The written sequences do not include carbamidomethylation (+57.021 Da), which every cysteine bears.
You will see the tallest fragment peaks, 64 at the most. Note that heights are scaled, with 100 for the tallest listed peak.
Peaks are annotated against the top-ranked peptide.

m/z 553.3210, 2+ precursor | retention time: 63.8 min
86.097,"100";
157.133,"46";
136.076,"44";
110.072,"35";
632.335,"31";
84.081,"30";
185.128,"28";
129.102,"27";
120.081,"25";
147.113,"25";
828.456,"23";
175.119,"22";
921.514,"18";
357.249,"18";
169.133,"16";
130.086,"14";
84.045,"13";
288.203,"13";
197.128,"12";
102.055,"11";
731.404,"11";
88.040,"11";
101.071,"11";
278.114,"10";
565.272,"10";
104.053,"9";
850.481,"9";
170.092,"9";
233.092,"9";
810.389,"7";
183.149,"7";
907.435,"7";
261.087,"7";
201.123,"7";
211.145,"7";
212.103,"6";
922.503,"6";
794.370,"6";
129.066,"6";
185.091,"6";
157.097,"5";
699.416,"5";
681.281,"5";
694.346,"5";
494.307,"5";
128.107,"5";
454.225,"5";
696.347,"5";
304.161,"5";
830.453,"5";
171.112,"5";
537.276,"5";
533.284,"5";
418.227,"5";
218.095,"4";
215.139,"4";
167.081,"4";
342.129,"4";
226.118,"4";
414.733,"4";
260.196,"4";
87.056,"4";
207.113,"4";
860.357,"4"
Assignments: {"y1 +K": 147.113, "y2 +I": 260.196, "y3 +P": 357.249, "y4 +H": 494.307, "y7 +NEL": 850.481, "y8 +A": 921.514, "b2 +AL": 185.128, "y1-H2O": 129.102, "y1-NH3": 130.086, "a2": 157.133, "immonium E-H2O": 84.045, "immonium K-NH3": 84.081, "immonium L/I": 86.097, "immonium N": 87.056, "immonium E": 102.055, "immonium H": 110.072}
Call: ALANELHPIK (0.99)
Modifications: none
Chemical formula: C50H84N14O14
Error: -1.5 ppm
Backbone bonds with an ion: 6 of 9
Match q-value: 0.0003
Protein: Apical junction component 1 homolog (Ajm1, A2AJA9)
Observed mass: 1104.627 Da

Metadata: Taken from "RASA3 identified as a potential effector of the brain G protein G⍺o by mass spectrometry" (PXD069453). Sample: Mus musculus. Experimental condition: material: whole brain lysate immunoprecipitate; treatment: anti-Gαo IP, GTPγS; dose: 100 µM nucleotide; extract: gel plug in-gel tryptic digest. Enzyme used for proteolysis: trypsin. The experiment used Q Exactive Plus as its mass spectrometer.